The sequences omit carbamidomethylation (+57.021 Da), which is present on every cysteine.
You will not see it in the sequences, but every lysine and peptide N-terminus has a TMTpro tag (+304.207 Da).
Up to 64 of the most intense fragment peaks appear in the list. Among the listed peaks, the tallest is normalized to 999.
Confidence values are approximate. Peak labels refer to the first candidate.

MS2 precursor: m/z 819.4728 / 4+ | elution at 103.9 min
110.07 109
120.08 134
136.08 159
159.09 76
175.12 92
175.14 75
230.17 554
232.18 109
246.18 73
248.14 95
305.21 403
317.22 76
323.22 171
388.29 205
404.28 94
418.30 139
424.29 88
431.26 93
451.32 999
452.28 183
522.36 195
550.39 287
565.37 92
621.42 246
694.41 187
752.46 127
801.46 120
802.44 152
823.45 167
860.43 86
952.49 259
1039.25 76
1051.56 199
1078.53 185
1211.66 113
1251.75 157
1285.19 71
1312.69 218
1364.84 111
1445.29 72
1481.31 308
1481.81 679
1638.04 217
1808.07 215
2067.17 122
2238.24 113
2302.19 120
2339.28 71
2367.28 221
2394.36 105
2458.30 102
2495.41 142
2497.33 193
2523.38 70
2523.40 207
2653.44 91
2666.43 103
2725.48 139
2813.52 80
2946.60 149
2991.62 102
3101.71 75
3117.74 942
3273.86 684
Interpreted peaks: {"imm(F)": 120.08, "imm(Y)": 136.08, "intact tag": 305.21, "a(1)": 424.29, "y(1)": 451.32, "b(1)": 452.28, "y(2)": 550.39, "b(2)": 565.37, "y(3)": 621.42, "b(3)": 694.41, "y(4)": 752.46, "b(4)": 823.45, "b(5)": 952.49, "b(6)": 1051.56, "y(9)": 1312.69, "b(15)": 2394.36, "a(16)": 2495.41, "b(16)": 2523.40, "b(18)": 2725.48}
Best hit: FLEEEVRPLLKPYGNEMAVK
Match probability: 99%
Elemental formula: C132[13C]21H247N29[15N]6O40S | Theoretical neutral mass: 3273.8617 Da | Cleavages seen: 12 of 19 | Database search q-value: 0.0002 | Protein match: Adenylosuccinate lyase (Adsl, P54822) | Taxon: Mus musculus

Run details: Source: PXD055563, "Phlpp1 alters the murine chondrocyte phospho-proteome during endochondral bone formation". The sample is from Mus musculus. Protease: trypsin. Instrument for these spectra: Orbitrap Fusion Lumos.